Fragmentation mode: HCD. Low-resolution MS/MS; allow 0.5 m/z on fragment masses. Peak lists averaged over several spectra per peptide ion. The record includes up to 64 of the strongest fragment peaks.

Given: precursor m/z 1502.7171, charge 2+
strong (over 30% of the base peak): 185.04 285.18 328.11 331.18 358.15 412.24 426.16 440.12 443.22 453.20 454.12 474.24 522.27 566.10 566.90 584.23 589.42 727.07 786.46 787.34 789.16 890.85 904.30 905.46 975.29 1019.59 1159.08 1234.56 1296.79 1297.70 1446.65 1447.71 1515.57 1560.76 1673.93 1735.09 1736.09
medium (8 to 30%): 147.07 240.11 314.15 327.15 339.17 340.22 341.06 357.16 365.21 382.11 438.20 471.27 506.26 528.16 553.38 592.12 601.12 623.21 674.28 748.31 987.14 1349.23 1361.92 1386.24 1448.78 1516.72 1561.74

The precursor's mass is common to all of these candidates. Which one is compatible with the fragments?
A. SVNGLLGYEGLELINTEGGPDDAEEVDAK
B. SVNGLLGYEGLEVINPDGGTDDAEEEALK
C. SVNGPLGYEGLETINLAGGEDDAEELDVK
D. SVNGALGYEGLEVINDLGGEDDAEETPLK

Answer: B
Count of matched b and y ions: 5 for A, 14 for B, 3 for C and 5 for D.

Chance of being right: 0.99
Fragment ions:
- 147.07: y1
- 331.18: y3
- 589.42: y5
- 789.16: y7
- 904.30: y8
- 1019.59: y9
- 1234.56: y12
- 1446.65: y14
- 1560.76: y15
- 1673.93: y16
- 358.15: b4
- 471.27: b5
- 584.23: b6
- 314.15: y3-NH3
- 341.06: b4-NH3
- 453.20: b5-H2O
- 623.21: b7-H2O
- 786.46: b8-H2O
- 1447.71: y14 M+1
- 1561.74: y15 M+1